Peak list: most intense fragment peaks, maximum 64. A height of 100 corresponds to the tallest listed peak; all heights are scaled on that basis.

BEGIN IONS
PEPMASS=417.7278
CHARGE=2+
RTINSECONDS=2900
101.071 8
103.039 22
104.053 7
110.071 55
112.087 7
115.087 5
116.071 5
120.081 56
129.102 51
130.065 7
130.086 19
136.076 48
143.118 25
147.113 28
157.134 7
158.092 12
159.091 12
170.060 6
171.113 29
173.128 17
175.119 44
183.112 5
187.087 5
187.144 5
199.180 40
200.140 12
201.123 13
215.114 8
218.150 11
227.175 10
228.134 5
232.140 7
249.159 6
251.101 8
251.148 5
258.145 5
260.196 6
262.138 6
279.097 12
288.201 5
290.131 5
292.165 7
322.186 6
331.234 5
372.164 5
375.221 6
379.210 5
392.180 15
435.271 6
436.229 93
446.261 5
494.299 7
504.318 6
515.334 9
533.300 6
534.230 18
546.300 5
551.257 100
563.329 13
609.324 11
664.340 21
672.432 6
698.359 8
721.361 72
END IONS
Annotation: y1 at 175.119 | y3 at 436.229 | y5 at 664.340 | b2 at 171.113 | y1-NH3 at 158.092 | a2 at 143.118 | imm R-NH3 at 112.087 | imm F at 120.081
Proposed peptides:
1) VAEVFNR - about even
2) AVMERTK - less likely
Different peptides fit this precursor.
Neutral mass: 833.441 Da

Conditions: The sample was prepared from Drosophila melanogaster. Digestion protease: trypsin. The instrument in this experiment was Q Exactive; ions were fragmented by HCD.